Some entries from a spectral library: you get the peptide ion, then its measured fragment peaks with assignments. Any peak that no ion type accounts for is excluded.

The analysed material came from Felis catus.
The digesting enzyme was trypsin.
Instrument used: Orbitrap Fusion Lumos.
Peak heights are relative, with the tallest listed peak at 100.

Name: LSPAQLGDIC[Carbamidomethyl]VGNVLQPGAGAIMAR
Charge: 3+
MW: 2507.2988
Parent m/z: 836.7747
#mass Height annotation
101.070 5 immonium Q
133.042 6 immonium C(cam)
141.101 4 internal-PA-CO
155.081 4 internal-PG
169.096 5 internal-PA
172.070 3 internal-GN
173.128 3 a2
175.118 7 y1
201.123 3 b2
226.118 5 internal-QP
242.149 9 internal-QL
246.156 3 y2
271.139 8 internal-VGN
297.154 21 internal-PAQ
354.176 6 internal-QPGA
377.195 5 y3
410.238 5 internal-PAQL
422.228 7 y9²⁺
431.170 3 internal-C[Carbamidomethyl]VGN
467.260 4 internal-PAQLG
490.279 4 y4
497.270 6 b5
561.317 4 y5
582.288 10 internal-PAQLGD
610.356 4 b6
618.336 12 y6
689.375 7 y7
746.395 19 y8
764.390 3 b8-H2O
782.400 3 b8
826.424 5 y9-NH3
843.448 100 y9
895.484 4 b9
954.481 9 y10-NH3
971.506 16 y10
1055.517 4 b10
1056.520 4 b10 iso1
1084.589 14 y11
1085.591 15 y11 iso1
1354.716 3 y14
//
Chance of being right: 99%